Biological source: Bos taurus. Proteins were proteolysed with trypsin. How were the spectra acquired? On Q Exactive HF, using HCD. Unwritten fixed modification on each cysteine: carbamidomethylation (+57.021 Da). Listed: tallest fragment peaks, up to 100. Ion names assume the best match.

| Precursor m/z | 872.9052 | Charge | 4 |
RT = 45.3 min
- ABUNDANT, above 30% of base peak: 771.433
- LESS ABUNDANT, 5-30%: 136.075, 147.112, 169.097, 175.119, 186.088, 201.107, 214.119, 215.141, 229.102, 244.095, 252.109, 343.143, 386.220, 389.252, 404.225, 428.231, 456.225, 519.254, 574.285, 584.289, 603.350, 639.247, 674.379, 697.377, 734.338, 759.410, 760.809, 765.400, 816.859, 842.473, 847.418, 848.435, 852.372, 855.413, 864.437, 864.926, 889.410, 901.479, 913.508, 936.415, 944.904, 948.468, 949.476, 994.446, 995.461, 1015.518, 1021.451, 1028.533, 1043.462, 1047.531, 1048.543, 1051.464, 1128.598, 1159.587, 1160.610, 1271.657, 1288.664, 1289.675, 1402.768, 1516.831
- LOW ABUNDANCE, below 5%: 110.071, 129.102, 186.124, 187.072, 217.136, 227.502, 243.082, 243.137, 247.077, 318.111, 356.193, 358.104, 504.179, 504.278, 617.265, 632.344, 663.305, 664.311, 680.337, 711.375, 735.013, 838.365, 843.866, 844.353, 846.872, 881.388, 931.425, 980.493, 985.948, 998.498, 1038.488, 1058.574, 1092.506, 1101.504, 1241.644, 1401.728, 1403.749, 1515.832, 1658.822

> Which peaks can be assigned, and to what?
175.119 -> y1, 389.252 -> y3, 504.278 -> y4, 603.350 -> y5, 674.379 -> y6, 771.433 -> y7, 386.220 -> y7 2+, 842.473 -> y8, 913.508 -> y9, 1028.533 -> y10, 1159.587 -> y11, 864.926 -> y16 2+, 252.109 -> b2, 639.247 -> b5, 816.859 -> b13 2+, 852.372 -> b14 2+, 944.904 -> b16 2+, 994.446 -> b17 2+, 663.305 -> b17 3+, 1051.464 -> b18 2+, 734.338 -> b19 3+, 186.124 -> y3-H2O 2+, 843.866 -> b14-NH3 2+, 936.415 -> b16-NH3 2+, 985.948 -> b17-NH3 2+, 1092.506 -> b19-NH3 2+, 318.111 -> internal-MDA, 356.193 -> internal-NQL, 110.071 -> imm. H

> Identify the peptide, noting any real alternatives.
NHEEEM[Oxidation]KEFSNQLAGQVNVEMDAAPAVDLTR (prob. 0.99)

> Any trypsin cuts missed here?
It contains 1, located after K7.

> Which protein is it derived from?
KRT15 protein (KRT15, Q17QL7), residues 241 to 271.